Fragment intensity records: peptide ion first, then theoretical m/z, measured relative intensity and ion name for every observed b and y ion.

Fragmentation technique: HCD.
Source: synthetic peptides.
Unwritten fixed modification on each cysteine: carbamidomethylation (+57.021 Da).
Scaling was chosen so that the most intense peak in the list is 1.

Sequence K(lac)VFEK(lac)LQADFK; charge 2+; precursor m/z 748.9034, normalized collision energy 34
147.113   0.139 <y1>; 294.181   0.357 <y2>; 300.192   0.375 <b2>; 409.208   0.135 <y3>; 447.260   0.147 <b3>;
480.245   0.250 <y4>; 576.303   0.084 <b4>; 608.304   0.233 <y5>; 721.388   0.321 <y6>; 776.419   0.041 <b5>;
889.503   0.023 <b6>; 921.504   0.307 <y7>; 1050.547   0.281 <y8>; 1197.615   1.000 <y9>; 1296.683   0.121 <y10>

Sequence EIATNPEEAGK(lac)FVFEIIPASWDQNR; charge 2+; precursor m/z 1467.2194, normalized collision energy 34
175.119   0.064 <y1>; 243.134   0.059 <b2>; 417.220   0.252 <y3>; 532.247   0.043 <y4>; 718.327   0.045 <y5>;
805.359   0.080 <y6>; 876.396   0.039 <y7>; 973.449   1.000 <y8>; 1086.533   0.193 <y9>; 1199.617   0.109 <y10>;
1328.659   0.112 <y11>; 1475.728   0.162 <y12>; 1574.796   0.082 <y13>; 1721.865   0.089 <y14>

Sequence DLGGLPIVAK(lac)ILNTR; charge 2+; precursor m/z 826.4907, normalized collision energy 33
175.119   0.031 <y1>; 229.118   0.079 <b2>; 276.167   0.021 <y2>; 286.140   0.055 <b3>; 343.161   0.314 <b4>;
390.210   0.056 <y3>; 456.245   0.067 <b5>; 503.294   0.060 <y4>; 553.298   0.012 <b6>; 598.872   0.049 <y10²⁺>;
616.378   0.078 <y5>; 816.494   0.085 <y6>; 887.531   0.196 <y7>; 986.599   0.234 <y8>; 1099.683   0.047 <y9>;
1196.736   1.000 <y10>; 1309.820   0.012 <y11>; 1366.842   0.012 <y12>; 1423.863   0.025 <y13>